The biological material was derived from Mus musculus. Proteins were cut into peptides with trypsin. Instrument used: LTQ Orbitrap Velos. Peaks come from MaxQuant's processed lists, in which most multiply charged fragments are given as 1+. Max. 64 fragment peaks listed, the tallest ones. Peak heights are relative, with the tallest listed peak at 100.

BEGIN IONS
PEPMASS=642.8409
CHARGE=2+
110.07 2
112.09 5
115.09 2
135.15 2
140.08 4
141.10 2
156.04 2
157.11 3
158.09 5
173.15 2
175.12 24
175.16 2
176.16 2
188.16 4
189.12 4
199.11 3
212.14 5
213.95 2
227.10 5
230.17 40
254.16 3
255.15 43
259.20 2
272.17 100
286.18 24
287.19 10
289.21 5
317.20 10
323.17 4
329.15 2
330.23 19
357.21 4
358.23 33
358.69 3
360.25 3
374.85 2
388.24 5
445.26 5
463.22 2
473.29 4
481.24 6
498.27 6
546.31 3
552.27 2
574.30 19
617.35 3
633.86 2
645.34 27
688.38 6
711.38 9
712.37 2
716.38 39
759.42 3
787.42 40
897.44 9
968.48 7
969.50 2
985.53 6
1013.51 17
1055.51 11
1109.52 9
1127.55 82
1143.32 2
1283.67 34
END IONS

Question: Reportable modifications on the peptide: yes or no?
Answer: Yes, a TMT 6/10/11-plex tag on the N-terminus.

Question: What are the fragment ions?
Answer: 175.12 -> y1; 272.17 -> y2; 498.27 -> y4; 711.38 -> y7; 897.44 -> y9; 968.48 -> y10; 317.20 -> b1; 388.24 -> b2; 445.26 -> b3; 574.30 -> b4; 645.34 -> b5; 716.38 -> b6; 787.42 -> b7; 1013.51 -> b9; 157.11 -> y1-H2O; 158.09 -> y1-NH3; 254.16 -> y2-H2O; 255.15 -> y2-NH3; 481.24 -> y4-NH3; 289.21 -> a1; 360.25 -> a2; 546.31 -> a4; 688.38 -> a6; 759.42 -> a7; 199.11 -> internal PE-CO; 227.10 -> internal PE; 329.15 -> internal AGEA; 112.09 -> immonium R-NH3; 230.17 -> tag ion

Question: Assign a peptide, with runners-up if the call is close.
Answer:
#1 [TMT6plex]-SAGEAAAPEPR (prob. 99%)

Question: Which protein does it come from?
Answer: Wolframin (Wfs1, P56695), residues 55 to 65.

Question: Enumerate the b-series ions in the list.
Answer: b1, b2, b3, b4, b5, b6, b7 and b9.

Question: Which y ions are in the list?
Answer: y1, y2, y4, y7, y9 and y10.